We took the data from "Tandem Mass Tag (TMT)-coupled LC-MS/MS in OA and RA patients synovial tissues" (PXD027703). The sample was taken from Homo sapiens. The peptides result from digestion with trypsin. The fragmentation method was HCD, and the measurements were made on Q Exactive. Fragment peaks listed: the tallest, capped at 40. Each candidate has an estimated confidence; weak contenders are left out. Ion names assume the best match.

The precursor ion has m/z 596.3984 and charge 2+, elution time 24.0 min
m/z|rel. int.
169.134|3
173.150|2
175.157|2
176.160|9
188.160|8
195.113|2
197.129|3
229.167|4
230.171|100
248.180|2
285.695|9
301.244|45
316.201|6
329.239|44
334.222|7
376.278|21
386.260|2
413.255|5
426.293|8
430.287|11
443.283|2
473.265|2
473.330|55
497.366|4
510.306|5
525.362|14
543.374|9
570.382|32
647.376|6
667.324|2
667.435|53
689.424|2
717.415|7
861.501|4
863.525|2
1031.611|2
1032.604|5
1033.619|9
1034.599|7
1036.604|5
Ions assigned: y1 (376.278), y2 (473.330), y3 (570.382), y4 (667.435), y4++ (334.222), b1 (329.239), b2 (426.293), b3 (525.362), a1 (301.244), a3 (497.366), int PV-CO (169.134), int PP (195.113), int PV (197.129), whole tag (230.171)
Matches:
1. [TMT6plex]-VPVPPPK[TMT6plex]	0.98
Elemental formula: C52[13C]8H100N10[15N]2O12
Monoisotopic mass: 1190.7793 Da
Bonds covered: 6 of 6
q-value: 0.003
Source protein: Titin (TTN, Q8WZ42)
Observed mass: 1190.782 Da
Stretches of unproven order: none